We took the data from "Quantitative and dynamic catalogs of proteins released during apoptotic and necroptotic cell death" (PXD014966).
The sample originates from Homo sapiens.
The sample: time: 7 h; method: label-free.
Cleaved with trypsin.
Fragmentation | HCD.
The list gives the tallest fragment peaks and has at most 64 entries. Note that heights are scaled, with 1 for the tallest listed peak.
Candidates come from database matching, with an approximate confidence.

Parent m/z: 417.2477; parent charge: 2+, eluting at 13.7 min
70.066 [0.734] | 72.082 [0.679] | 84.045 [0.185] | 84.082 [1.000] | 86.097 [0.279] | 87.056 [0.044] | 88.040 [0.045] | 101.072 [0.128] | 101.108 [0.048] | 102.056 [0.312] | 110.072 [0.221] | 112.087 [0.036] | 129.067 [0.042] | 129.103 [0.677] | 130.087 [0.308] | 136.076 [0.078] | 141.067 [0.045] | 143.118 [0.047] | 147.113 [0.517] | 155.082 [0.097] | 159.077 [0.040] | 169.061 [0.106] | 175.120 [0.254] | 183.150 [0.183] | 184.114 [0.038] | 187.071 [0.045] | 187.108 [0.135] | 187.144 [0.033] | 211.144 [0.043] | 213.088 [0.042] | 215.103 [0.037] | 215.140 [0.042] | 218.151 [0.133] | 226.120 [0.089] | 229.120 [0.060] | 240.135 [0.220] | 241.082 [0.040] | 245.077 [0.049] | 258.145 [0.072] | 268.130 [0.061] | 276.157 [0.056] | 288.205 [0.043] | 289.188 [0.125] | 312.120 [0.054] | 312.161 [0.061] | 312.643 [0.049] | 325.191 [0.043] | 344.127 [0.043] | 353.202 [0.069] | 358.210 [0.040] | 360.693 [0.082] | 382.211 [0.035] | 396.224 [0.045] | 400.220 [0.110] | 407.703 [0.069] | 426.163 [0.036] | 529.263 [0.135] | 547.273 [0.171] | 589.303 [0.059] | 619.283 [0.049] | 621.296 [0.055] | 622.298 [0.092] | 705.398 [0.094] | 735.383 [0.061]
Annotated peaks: 147.113 is y1 +K, 705.398 is y6, 353.202 is y6++, 129.103 is y1-H2O, 130.087 is y1-NH3, 101.108 is a1, 396.224 is internal PQVA, 70.066 is immonium P, 72.082 is immonium V, 84.045 is immonium Q-NH3, 84.082 is immonium K-NH3, 101.072 is immonium Q, 136.076 is immonium Y
Leading candidate: KPQVAYK
Est. probability: 0.75